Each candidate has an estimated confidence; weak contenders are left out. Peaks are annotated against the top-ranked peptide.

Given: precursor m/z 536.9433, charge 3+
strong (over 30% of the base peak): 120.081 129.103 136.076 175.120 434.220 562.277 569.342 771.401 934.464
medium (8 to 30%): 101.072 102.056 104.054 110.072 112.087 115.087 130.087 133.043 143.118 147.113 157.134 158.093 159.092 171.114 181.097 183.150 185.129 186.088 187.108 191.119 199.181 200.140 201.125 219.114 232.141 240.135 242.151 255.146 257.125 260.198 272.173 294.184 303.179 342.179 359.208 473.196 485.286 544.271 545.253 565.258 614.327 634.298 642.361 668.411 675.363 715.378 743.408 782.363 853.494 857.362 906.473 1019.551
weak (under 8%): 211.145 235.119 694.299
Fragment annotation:
175.12,y1
232.14,y2
303.18,y3
434.22,y4
562.28,y5
675.36,y6
642.36,b6
771.40,b7
934.46,b8
158.09,y1-NH3
545.25,y5-NH3
743.41,a7
906.47,a8
101.07,immonium Q
102.06,immonium E
104.05,immonium M
112.09,immonium R-NH3
136.08,immonium Y
Shortlist:
- RPLTSSEYIQMAGR - very high
Mods: none; Mass error: -0.6 ppm; Bond coverage: 8 of 13; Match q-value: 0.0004; Taxon: Neurospora crassa; Residues whose order the peaks leave open: R1-S6

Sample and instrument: Sample source (organism): Neurospora crassa. Conditions of this sample: strain: FGSC 2489; genotype: wild type; medium: Vogel's salts, pre-grown on 2% sucrose; treatment: cellobiose; dose: 0.5%; time: 2 minute. Digestion: trypsin. Run on Q Exactive.